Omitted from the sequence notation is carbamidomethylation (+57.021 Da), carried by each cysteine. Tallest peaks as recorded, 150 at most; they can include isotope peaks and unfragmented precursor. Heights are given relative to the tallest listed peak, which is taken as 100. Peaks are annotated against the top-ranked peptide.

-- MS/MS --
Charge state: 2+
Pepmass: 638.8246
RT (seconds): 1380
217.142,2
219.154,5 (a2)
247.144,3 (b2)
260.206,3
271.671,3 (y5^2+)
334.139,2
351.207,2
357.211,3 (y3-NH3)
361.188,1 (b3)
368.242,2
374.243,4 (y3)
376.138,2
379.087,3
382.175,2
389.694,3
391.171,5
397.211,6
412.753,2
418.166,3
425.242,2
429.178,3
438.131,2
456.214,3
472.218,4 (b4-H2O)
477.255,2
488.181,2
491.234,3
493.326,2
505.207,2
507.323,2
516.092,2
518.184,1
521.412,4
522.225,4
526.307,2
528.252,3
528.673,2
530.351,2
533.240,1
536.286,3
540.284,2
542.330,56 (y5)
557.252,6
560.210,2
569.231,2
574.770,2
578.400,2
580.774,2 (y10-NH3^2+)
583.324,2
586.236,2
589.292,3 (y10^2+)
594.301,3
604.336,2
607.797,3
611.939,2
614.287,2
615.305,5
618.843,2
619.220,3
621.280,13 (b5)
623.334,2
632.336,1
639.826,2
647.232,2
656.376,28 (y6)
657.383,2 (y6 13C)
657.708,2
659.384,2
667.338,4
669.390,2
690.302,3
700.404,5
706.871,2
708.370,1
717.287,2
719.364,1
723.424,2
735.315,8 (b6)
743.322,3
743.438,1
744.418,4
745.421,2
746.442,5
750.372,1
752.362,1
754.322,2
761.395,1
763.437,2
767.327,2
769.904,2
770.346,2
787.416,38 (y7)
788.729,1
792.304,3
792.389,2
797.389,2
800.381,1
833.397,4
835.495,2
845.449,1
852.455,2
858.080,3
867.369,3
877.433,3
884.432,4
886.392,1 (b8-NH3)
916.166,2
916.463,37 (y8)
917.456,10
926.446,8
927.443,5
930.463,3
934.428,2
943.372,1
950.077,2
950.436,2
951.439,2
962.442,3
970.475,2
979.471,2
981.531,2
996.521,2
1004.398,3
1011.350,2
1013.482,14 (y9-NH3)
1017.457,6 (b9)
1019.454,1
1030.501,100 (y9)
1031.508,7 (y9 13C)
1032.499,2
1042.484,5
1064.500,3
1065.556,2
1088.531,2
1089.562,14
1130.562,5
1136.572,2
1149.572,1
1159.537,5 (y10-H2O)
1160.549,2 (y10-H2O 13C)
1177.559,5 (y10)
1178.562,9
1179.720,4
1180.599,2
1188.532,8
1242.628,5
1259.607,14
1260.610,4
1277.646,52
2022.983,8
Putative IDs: {"VFNEMNPANIK": "very high"}
PTMs: none | Monoisotopic mass: 1275.6282 Da | Explained intensity: 45% | Backbone bonds with an ion: 8 of 10 | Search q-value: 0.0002 | Neutral mass: 1275.635 Da

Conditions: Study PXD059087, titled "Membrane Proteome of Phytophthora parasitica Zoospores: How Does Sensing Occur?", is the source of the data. The sample originates from Phytophthora nicotianae. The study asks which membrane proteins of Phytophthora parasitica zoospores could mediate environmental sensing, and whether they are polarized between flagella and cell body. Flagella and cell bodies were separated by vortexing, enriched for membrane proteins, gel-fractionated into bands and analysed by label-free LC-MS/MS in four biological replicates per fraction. The sample: material: zoospore flagella membrane fraction; time: zoospore stage; medium: V8 liquid medium, then 2% water agar for 7 days, zoospores released in water; extract: membrane-enriched (Mem-PER), SDS-PAGE gel band in-gel tryptic digest. Proteins were digested with trypsin. MS used: timsTOF Pro.